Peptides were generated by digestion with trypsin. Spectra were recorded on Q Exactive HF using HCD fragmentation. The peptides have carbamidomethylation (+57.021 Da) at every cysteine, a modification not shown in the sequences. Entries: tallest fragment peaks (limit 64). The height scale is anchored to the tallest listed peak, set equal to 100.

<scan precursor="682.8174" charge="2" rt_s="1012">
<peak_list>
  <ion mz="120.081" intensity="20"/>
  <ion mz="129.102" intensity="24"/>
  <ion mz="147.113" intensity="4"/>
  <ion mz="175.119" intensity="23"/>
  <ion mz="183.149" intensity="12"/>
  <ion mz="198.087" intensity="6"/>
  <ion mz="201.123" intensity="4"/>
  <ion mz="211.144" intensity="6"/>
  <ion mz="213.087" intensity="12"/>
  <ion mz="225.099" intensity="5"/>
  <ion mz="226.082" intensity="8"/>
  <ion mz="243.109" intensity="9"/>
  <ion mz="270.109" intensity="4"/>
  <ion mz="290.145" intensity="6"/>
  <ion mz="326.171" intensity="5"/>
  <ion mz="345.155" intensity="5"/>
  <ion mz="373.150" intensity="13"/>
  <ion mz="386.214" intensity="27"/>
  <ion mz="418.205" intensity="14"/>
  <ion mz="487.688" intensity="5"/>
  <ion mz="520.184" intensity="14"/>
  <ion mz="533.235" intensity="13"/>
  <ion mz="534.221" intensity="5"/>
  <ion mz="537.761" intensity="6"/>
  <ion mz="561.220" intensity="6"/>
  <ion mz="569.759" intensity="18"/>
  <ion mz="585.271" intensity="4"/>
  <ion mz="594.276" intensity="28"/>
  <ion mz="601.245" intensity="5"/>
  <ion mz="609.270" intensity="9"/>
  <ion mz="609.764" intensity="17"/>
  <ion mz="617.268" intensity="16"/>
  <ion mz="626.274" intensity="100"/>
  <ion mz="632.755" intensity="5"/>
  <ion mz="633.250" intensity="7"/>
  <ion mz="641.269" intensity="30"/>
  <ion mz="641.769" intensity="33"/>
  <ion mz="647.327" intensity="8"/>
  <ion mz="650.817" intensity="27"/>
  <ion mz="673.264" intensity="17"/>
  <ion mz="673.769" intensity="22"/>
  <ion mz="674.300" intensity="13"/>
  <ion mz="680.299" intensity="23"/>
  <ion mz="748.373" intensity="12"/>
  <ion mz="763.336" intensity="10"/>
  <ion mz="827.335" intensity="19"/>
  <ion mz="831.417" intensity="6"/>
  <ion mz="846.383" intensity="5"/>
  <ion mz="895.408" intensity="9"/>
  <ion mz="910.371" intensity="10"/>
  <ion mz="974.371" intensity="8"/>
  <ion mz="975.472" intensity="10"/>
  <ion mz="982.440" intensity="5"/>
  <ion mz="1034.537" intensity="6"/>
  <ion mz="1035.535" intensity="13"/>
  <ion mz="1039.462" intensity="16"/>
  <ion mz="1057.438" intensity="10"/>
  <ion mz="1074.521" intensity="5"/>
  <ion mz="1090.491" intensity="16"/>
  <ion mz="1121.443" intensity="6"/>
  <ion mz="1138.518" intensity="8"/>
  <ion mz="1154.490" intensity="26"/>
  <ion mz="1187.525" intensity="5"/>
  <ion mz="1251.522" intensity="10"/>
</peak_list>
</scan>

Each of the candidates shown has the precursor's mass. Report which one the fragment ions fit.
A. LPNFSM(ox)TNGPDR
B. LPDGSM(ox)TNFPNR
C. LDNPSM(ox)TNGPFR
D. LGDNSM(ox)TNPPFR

Selected: B, LPDGSM(ox)TNFPNR. Count of matched b and y ions: 6 for A, 11 for B, 3 for C and 3 for D.

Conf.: 99%
Identified fragments: imm F = 120.081, y_1 = 175.119, a_2 = 183.149, b_2 = 211.144, int PDG = 270.109, b_3 = 326.171, y_3 = 386.214, y_11-CH4SO++ = 594.276, y_11++ = 626.274, y_5 = 647.327, parent-CH4SO++ = 650.817, parent-NH3++ = 674.300, y_6 = 748.373, y_7 = 895.408, y_8 = 982.440, y_9 = 1039.462, y_10-CH4SO = 1090.491, y_10 = 1154.490
Probable co-eluting peptide: QNFM(ox)M(ox)FDQDR [z=2] - b_2 = 243.109, y_2 = 290.145, y_3 = 418.205, y_4 = 533.235, y_5 = 680.299, y_6 = 827.335, y_7 = 974.371, y_8 = 1121.443